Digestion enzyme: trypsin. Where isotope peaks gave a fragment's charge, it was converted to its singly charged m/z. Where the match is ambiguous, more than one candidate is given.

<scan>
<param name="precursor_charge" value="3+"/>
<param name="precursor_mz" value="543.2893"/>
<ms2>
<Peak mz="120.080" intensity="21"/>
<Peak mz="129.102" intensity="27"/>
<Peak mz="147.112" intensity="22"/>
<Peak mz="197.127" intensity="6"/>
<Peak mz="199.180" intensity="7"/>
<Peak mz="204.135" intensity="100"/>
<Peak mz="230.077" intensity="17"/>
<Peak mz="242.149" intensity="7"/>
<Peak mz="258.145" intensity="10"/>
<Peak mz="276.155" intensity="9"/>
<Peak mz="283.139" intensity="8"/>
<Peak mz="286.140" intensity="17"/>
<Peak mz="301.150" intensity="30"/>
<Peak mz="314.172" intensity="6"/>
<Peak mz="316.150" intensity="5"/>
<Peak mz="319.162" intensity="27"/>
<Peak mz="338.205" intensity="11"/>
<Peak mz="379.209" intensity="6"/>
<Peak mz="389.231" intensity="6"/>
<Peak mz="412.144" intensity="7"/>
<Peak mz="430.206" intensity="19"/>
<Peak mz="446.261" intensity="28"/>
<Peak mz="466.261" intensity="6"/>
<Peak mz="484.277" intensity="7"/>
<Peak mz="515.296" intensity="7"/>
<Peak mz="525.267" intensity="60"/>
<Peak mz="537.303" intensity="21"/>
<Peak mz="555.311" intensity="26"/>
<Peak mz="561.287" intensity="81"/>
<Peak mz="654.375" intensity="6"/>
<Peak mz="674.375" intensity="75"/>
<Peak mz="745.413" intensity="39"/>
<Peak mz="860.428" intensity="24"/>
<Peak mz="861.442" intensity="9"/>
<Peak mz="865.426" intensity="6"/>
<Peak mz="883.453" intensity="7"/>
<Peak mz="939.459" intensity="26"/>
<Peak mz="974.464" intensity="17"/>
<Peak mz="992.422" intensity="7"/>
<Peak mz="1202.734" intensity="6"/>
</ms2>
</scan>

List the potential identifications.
{"QLLEAVNDAIDGLEK": "99%"}

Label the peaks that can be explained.
y1-H2O 129.102 | y1 147.112 | internal-ND 230.077 | b2 242.149 | y2-H2O 258.145 | y2 276.155 | internal-IDG 286.140 | internal-LEA 314.172 | b3-NH3 338.205 | y4 446.261 | b4-H2O 466.261 | b4 484.277 | b5-H2O 537.303 | b5 555.311 | y5 561.287 | b6 654.375 | y6 674.375 | y7 745.413 | y8 860.428 | b8-H2O 865.426 | b8 883.453 | y9 974.464